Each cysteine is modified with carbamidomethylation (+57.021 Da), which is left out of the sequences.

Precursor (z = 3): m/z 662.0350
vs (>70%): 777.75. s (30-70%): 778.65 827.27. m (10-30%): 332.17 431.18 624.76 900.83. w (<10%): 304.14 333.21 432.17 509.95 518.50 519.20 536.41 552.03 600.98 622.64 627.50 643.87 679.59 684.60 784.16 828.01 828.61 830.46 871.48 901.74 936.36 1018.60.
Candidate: (+42.01)-AAFVPVNPKPFLQDLTGK
Match probability: 90%
Chemical formula: C94H146N22O25
Monoisotopic mass: 1983.0829 Da
Error: +0.1 ppm
Cleavages seen: 7 of 17
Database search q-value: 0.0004
Protein match: Sm protein F (CHLRE_05g241300v5, A8J834)
Protein's organism: Chlamydomonas reinhardtii
Observed mass: 1983.083 Da
Interpreted peaks:
- 777.75: y14++
- 827.27: y15++
- 624.76: y17+++
- 332.17: b3
- 431.18: b4
- 900.83: y16++
- 600.98: y16+++
- 509.95: y9++
- 432.17: b4 isotope
- 304.14: a3
- 784.16: b14++
- 627.50: b6
- 1018.60: y9

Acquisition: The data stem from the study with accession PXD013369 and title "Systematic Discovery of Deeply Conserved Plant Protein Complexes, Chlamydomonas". The sample was prepared from Chlamydomonas reinhardtii. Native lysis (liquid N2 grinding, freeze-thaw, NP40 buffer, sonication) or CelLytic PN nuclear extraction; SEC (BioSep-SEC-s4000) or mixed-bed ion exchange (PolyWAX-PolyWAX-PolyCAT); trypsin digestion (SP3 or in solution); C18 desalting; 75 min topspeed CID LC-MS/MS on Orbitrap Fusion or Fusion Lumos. Protease used: trypsin. Fragment m/z values are accurate only to about 0.5.